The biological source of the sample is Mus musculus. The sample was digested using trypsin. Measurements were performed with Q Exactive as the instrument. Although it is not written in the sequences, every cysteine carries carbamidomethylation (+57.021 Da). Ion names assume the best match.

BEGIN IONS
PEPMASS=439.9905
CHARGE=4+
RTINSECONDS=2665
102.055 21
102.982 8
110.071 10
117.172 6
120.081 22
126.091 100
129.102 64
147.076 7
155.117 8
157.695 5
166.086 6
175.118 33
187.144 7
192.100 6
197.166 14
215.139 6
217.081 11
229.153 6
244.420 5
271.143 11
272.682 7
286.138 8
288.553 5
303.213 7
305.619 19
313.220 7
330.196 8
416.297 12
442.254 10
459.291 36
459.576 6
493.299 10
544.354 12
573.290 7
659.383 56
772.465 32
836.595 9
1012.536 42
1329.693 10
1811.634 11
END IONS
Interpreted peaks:
102.06	E immonium
126.09	K(ac)-NH3 immonium
175.12	y1
272.68	y4 2+
303.21	y2
313.22	b3
330.20	y5 2+
416.30	y3
442.25	y7-H2O 2+
544.35	y4
573.29	y9 2+
659.38	y5
772.47	y6
1012.54	y8-H2O
Likeliest peptide: KIAEK[Acetyl]DEEIDQLKR
Confidence: 98%
Modified residues: acetylation on K5
Bond coverage: 8 of 13
Precursor neutral mass: 1755.933 Da